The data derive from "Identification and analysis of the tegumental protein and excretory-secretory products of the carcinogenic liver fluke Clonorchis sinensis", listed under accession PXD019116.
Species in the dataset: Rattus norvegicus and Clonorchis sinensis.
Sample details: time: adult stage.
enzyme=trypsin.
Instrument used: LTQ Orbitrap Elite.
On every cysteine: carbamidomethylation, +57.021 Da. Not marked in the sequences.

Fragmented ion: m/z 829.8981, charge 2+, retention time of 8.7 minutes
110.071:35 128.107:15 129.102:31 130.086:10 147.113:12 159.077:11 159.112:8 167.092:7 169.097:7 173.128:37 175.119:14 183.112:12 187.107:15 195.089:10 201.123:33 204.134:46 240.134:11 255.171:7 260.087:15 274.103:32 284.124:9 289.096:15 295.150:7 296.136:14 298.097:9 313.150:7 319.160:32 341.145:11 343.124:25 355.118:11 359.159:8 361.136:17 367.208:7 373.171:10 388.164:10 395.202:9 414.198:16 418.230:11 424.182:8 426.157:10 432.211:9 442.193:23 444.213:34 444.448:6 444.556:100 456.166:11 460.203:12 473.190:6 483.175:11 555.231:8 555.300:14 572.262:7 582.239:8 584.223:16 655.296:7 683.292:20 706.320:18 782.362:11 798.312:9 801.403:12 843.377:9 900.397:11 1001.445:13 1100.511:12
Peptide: VTGDSVVTGHCQVN(+0.98)GK
Confidence: 0.99
Elemental formula: C67H111N21O26S; Theoretical neutral mass: 1657.7730 Da; Precursor mass error: +5.2 ppm; Share of listed intensity explained: 54%; Cleavages seen: 12 of 15; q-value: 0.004; Precursor neutral mass: 1657.782 Da
Peaks accounted for:
| m/z | ion |
|---|---|
| 110.071 | imm(H) |
| 129.102 | y1-H2O |
| 130.086 | y1-NH3 |
| 147.113 | y1 |
| 173.128 | a2 |
| 183.112 | b2-H2O |
| 187.107 | y2-NH3 |
| 201.123 | b2 |
| 204.134 | y2 |
| 240.134 | b3-H2O |
| 260.087 | int. GDS |
| 274.103 | int. TGD |
| 296.136 | int. TGH |
| 319.160 | y3 |
| 355.118 | int. GHC |
| 361.136 | int. TGDS |
| 373.171 | b4 |
| 388.164 | int. CQV |
| 395.202 | int. VTGH |
| 418.230 | y4 |
| 426.157 | int. HCQ |
| 432.211 | a5 |
| 442.193 | b5-H2O |
| 456.166 | int. TGHC |
| 460.203 | b5 |
| 483.175 | int. GHCQ |
| 706.320 | y6 |
| 843.377 | y7 |
| 900.397 | y8 |
| 1001.445 | y9 |
| 1100.511 | y10 |